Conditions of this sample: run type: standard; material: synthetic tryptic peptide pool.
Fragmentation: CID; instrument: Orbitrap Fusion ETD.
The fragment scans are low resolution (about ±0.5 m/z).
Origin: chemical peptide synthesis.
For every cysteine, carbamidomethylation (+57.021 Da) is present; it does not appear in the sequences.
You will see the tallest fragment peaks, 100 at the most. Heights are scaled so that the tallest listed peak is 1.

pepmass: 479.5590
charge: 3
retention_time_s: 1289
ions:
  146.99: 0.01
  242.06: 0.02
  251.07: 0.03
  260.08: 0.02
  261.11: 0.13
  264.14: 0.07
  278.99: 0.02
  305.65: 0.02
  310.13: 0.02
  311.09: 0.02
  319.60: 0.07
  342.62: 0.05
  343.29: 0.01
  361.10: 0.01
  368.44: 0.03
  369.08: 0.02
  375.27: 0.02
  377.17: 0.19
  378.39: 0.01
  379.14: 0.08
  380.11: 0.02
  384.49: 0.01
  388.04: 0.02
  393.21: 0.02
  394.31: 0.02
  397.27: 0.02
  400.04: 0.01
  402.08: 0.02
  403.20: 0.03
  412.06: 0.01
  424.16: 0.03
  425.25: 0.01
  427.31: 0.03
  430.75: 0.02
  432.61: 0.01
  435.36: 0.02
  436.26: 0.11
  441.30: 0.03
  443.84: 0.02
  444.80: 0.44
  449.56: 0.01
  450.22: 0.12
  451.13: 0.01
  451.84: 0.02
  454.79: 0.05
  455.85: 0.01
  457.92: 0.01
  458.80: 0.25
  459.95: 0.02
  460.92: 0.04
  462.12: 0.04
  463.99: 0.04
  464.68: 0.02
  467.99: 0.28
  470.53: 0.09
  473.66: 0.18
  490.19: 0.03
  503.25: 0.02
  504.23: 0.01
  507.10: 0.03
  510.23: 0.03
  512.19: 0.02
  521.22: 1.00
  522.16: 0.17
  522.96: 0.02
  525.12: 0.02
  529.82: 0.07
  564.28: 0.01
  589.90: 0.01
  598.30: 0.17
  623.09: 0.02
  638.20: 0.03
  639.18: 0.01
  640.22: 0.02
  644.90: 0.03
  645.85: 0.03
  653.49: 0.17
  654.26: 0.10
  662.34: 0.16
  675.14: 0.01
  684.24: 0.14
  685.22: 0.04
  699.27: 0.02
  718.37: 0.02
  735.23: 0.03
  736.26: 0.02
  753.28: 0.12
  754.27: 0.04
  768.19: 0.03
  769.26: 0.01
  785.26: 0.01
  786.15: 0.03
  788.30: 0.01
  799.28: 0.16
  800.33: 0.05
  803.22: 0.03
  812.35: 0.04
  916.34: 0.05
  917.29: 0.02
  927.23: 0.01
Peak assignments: 310.13 y2+ +YK | 424.16 y3+ +N | 521.22 y4+ +P | 261.11 y4++ | 684.24 y5+ +Y | 342.62 y5++ | 799.28 y6+ +D | 529.82 y8++ +MQ | 598.30 y9++ +H | 662.34 y10++ +Q | 379.14 b3+ +LQH | 510.23 b4+ +M | 638.20 b5+ +Q | 319.60 b5++ | 753.28 b6+ +D | 377.17 b6++ | 916.34 b7+ +Y | 458.80 b7++ | 645.85 b10++ +PNY | 735.23 b6-H2O+ | 473.66 parent-H2O+++ | 380.11 b3+ M+1 | 522.16 y4+ M+1 | 639.18 b5+ M+1 | 685.22 y5+ M+1 | 736.26 b6-H2O+ M+1 | 754.27 b6+ M+1 | 800.33 y6+ M+1 | 917.29 b7+ M+1
Peptide call: LQHMQDYPNYK
ID confidence: 99%
Modifications: none; Molecular formula: C64H93N17O19S; Monoisotopic mass: 1435.6554 Da; Precursor error: -0.2 ppm; Backbone bonds with an ion: 10 of 10; Measured neutral mass: 1435.655 Da